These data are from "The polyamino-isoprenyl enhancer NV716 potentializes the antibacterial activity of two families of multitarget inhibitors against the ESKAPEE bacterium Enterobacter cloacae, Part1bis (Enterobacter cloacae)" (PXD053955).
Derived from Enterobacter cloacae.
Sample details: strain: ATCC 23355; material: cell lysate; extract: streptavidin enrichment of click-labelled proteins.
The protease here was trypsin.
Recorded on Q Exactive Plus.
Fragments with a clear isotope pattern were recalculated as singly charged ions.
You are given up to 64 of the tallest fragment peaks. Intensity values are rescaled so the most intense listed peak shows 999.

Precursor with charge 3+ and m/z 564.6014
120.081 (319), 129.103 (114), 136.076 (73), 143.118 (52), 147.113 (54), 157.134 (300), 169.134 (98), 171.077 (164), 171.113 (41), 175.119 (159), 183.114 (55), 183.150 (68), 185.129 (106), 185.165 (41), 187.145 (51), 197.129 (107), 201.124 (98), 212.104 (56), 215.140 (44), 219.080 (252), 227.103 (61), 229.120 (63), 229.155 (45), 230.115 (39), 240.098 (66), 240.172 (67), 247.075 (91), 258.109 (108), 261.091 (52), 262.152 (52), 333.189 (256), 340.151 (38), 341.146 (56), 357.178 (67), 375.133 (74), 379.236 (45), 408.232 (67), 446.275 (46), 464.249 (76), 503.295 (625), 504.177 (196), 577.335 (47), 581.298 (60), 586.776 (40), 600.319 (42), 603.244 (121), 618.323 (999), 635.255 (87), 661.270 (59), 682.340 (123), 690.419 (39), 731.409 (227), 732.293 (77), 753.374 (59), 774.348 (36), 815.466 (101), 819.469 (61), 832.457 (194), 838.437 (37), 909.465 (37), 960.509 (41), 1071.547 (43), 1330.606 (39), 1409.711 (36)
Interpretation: DMQEVEQTLDGLASR
Estimated probability: 99%
Elemental formula: C68H114N20O28S
Calculated mass: 1690.7832 Da
Error: -0.5 ppm
Intensity explained: 67%
Bond coverage: 13 of 14
From protein: YceH family protein (HWQ14_18965, A0A7H8UIC3)
Residues: 129-143
Assignments:
internal GL-CO 143.118
internal LA-CO 157.134
internal GL 171.113
y1 175.119
internal LA 185.129
internal TL-CO 187.145
internal TL-H2O 197.129
internal EV-CO 201.124
internal QT-H2O 212.104
internal TL 215.140
a2 219.080
internal EV 229.120
internal QT 230.115
internal QE-H2O 240.098
b2 247.075
internal QE 258.109
y2 262.152
y3 333.189
internal QEV 357.178
b3 375.133
y4 446.275
y5 503.295
b4 504.177
y6-H2O 600.319
b5 603.244
y6 618.323
y7 731.409
b6 732.293
y8 832.457
y9 960.509
y10-H2O 1071.547